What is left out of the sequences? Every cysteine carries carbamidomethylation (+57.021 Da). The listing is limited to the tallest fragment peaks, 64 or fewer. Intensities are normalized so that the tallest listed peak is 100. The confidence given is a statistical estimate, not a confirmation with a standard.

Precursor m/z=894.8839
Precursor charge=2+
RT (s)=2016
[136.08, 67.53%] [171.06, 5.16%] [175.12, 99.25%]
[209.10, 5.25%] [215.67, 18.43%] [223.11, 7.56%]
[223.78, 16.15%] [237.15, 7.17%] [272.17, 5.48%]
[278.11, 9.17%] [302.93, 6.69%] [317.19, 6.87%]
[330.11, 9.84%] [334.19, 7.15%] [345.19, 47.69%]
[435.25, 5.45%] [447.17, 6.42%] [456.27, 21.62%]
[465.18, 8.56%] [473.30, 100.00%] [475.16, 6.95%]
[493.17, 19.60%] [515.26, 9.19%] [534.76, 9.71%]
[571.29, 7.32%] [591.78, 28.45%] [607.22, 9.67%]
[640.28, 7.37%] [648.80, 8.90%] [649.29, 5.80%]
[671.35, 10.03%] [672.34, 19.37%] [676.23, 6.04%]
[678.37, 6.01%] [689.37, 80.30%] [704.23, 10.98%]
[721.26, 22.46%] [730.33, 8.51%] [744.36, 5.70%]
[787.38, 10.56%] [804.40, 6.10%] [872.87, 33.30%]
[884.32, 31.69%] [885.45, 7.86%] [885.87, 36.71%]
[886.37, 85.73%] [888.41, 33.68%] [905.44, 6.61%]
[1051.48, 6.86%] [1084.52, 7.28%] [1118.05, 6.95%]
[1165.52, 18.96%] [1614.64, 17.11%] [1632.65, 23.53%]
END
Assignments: y(1) +R at 175.12; y(4) +AAR at 473.30; y(6) +TD at 689.37; y(7) +D at 804.40; y(8) +T at 905.44; y(9)²⁺ +Y at 534.76; y(10)²⁺ +N at 591.78; y(11)²⁺ +N at 648.80; y(12)²⁺ +Y at 730.33; b(3) +(-17.03)-QMS at 330.11; b(4) +Y at 493.17; b(5) +N at 607.22; b(6) +N at 721.26; b(7) +Y at 884.32; b(14) at 1614.64; y(4)-NH3 at 456.27; y(5)-NH3 at 571.29; y(6)-H2O at 671.35; y(6)-NH3 at 672.34; y(7)-NH3 at 787.38; y(8)-NH3 at 888.41; y(9)-NH3 at 1051.48; y(10)-NH3 at 1165.52; y(11)-NH3²⁺ at 640.28; b(4)-H2O at 475.16; b(6)-NH3 at 704.23; a(4) at 465.18; precursor-H2O²⁺ at 885.87; precursor-NH3²⁺ at 886.37; int YN at 278.11; immonium Y at 136.08
Best hit: (-17.03)-QMSYNNYTDTDAARR, 0.99
PTMs: cyclisation to pyroglutamate on the N-terminus | Elemental formula: C73H109N23O28S | Mass error: -0.0 ppm | Bond coverage: 9 of 14 | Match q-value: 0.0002 | Protein match: Bifunctional purine biosynthesis protein PurH (purH, Q0RRJ4) | Position in protein: 280-294 | Precursor neutral mass: 1787.753 Da

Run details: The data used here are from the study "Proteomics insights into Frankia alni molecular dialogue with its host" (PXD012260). The biological material was derived from Frankia alni ACN14a. Sample details: strain: ACN14a. The peptides come from proteins digested with trypsin. Analysis was carried out on Q Exactive.